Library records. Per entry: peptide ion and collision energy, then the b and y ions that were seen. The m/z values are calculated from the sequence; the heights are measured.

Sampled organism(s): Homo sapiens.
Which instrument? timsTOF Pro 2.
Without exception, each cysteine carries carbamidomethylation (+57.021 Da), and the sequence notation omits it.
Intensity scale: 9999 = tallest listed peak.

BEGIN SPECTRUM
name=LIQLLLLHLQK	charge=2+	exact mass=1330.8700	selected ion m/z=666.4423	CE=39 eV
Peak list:
m_z = 355.234 relInt = 9999 ion = b3
m_z = 581.402 relInt = 7758 ion = b5
m_z = 525.314 relInt = 7162 ion = y4
m_z = 944.629 relInt = 7162 ion = b8
m_z = 227.175 relInt = 6865 ion = b2
m_z = 751.482 relInt = 6567 ion = y6
m_z = 638.398 relInt = 6118 ion = y5
m_z = 694.486 relInt = 6118 ion = b6
m_z = 864.567 relInt = 5224 ion = y7
m_z = 1218.793 relInt = 5073 ion = y10
m_z = 977.651 relInt = 4328 ion = y8
m_z = 1105.709 relInt = 4328 ion = y9
m_z = 468.318 relInt = 3730 ion = b4
m_z = 388.255 relInt = 3283 ion = y3
END SPECTRUM

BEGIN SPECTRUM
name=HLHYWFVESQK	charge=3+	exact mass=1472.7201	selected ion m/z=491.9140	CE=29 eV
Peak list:
m_z = 362.203 relInt = 9999 ion = y3
m_z = 491.246 relInt = 7333 ion = y4
m_z = 388.209 relInt = 6777 ion = b3
m_z = 737.383 relInt = 6664 ion = y6
m_z = 492.248 relInt = 5331 ion = b7++
m_z = 551.273 relInt = 4555 ion = b4
m_z = 590.314 relInt = 4443 ion = y5
m_z = 983.489 relInt = 4333 ion = b7
m_z = 737.352 relInt = 3332 ion = b5
m_z = 923.462 relInt = 1111 ion = y7
END SPECTRUM

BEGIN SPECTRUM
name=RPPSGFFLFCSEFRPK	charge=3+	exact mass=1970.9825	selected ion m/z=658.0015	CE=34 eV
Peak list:
m_z = 395.206 relInt = 9999 ion = b7++
m_z = 648.813 relInt = 7587 ion = b11++
m_z = 321.672 relInt = 7470 ion = b6++
m_z = 535.758 relInt = 7240 ion = y8++
m_z = 642.336 relInt = 7240 ion = b6
m_z = 763.410 relInt = 6894 ion = y6
m_z = 525.282 relInt = 5746 ion = b9++
m_z = 400.267 relInt = 5058 ion = y3
m_z = 462.224 relInt = 5058 ion = y7++
m_z = 864.919 relInt = 4941 ion = b14++
m_z = 451.748 relInt = 4482 ion = b8++
m_z = 547.335 relInt = 4367 ion = y4
m_z = 789.404 relInt = 4138 ion = b7
m_z = 908.448 relInt = 4138 ion = y15++
m_z = 1183.593 relInt = 4138 ion = y9
m_z = 923.440 relInt = 4023 ion = y7
m_z = 495.267 relInt = 3679 ion = b5
m_z = 786.869 relInt = 3679 ion = b13++
m_z = 1070.509 relInt = 3447 ion = y8
m_z = 1049.557 relInt = 3332 ion = b9
m_z = 902.488 relInt = 3217 ion = b8
m_z = 382.208 relInt = 2873 ion = y6++
m_z = 676.378 relInt = 1379 ion = y5
END SPECTRUM